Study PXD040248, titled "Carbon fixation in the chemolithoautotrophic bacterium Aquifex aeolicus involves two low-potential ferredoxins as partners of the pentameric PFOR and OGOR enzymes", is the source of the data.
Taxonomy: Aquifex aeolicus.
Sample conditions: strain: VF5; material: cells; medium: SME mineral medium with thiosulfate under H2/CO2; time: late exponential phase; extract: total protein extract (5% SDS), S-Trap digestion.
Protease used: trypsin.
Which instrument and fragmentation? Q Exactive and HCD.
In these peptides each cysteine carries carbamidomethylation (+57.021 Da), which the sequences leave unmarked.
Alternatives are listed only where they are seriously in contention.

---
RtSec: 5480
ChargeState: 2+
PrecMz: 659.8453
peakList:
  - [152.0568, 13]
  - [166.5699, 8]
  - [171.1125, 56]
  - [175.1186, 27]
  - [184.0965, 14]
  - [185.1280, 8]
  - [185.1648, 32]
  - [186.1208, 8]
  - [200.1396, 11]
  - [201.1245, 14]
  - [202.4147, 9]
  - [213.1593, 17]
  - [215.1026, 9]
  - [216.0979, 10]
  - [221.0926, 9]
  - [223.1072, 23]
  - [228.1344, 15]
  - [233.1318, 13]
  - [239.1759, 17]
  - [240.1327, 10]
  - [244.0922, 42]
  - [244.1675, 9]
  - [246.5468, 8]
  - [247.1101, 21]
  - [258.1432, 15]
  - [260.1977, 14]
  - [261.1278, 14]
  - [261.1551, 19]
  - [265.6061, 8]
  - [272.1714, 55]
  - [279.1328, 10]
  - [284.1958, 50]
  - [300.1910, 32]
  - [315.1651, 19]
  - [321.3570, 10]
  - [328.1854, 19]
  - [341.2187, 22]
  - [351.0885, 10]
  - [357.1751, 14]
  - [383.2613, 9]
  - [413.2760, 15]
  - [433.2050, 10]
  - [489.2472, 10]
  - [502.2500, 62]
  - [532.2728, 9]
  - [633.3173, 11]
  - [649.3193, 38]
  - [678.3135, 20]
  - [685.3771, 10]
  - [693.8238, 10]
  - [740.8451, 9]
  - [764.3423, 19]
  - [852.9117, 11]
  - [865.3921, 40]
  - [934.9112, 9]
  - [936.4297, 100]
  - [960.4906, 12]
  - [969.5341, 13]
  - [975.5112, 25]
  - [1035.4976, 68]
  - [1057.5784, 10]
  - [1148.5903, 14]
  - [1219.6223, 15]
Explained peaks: y4 = 502.2500 | y5 +F = 649.3193 | y6 +D = 764.3423 | y7 +T = 865.3921 | y7 2+ = 433.2050 | y8 +A = 936.4297 | y9 +V = 1035.4976 | y10 +I = 1148.5903 | y11 +A = 1219.6223 | b2 +VA = 171.1125 | b3 +I = 284.1958 | b4 +V = 383.2613 | y2-H2O = 258.1432
Peptide call: VAIVATDFPEEK
Est. probability: 99%
Other possibilities: none
Modifications: none; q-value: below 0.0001; From protein: Cell division protein FtsZ (ftsZ, O66809); Stretches of unproven order: P9-K12